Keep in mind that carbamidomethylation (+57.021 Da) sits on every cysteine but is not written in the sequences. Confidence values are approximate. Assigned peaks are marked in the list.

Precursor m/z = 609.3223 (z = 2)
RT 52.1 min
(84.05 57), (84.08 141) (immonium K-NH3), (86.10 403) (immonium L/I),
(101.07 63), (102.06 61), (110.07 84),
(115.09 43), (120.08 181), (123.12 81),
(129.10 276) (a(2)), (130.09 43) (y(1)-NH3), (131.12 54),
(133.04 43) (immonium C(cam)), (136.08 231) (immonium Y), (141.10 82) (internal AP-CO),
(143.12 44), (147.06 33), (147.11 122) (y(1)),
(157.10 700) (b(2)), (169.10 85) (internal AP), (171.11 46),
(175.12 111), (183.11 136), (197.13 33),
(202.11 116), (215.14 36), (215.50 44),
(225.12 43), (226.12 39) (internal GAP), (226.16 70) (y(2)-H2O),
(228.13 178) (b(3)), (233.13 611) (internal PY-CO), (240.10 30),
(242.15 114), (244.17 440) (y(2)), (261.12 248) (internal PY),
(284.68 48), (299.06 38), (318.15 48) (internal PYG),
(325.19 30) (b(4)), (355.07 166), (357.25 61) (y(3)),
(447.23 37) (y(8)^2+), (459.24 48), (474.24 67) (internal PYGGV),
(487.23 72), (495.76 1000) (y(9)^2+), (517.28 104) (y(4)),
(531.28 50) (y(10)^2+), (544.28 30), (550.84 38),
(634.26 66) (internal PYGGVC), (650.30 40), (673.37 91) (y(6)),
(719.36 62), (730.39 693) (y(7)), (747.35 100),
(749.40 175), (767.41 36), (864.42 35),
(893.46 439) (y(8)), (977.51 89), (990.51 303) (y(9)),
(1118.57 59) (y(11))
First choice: VGAPYGGVCLPK [secure]
Modified residues: only the fixed ones | Molecular formula: C55H88N14O15S | Monoisotopic mass: 1216.6274 Da

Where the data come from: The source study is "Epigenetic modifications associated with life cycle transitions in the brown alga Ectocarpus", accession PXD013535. The sample was taken from Ectocarpus siliculosus. Sample conditions: strain: Ec32; material: histones from isolated nuclei; extract: acid-extracted histones, SDS-PAGE gel band, protease digest. Digestion enzyme: trypsin. MS instrument: Q Exactive HF-X | fragmentation: HCD.